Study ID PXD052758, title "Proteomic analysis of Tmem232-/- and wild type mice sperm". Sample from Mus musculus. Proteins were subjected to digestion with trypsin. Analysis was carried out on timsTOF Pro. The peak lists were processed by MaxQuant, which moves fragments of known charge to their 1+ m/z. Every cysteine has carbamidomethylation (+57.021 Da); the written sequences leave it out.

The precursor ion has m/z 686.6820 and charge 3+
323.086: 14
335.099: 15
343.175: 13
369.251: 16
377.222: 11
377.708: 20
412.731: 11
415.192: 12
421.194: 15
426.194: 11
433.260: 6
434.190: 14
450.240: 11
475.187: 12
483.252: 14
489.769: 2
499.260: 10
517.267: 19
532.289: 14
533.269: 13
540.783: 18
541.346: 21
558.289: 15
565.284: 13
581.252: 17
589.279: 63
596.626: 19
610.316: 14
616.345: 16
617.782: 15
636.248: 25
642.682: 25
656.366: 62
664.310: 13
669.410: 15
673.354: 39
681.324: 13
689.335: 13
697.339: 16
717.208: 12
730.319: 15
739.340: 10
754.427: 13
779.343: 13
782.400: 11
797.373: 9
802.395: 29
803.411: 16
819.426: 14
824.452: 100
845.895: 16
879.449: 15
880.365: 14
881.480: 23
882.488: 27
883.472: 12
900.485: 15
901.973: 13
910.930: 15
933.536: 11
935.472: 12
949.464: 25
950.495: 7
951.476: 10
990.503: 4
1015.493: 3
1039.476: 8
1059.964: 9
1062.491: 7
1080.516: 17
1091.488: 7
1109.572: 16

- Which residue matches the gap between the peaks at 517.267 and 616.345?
  It works out to 99.078, which fits valine (V) (residue mass 99.068).

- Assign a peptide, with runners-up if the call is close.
  RITGLDPAGPMFEGVDINR
Probability: 99%

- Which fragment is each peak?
  b8 at 824.452, y10²⁺ at 589.279, b6 at 656.366, y6 at 673.354, y7 at 802.395, y8 at 949.464, b9 at 881.480, b5 at 541.346, y4 at 517.267, y9 at 1080.516, y5 at 616.345, b11 at 1109.572, y11²⁺ at 617.782, b7²⁺ at 377.222, b8²⁺ at 412.731, y4-H2O at 499.260, y18²⁺ at 951.476, y9-H2O at 1062.491, b10²⁺ at 489.769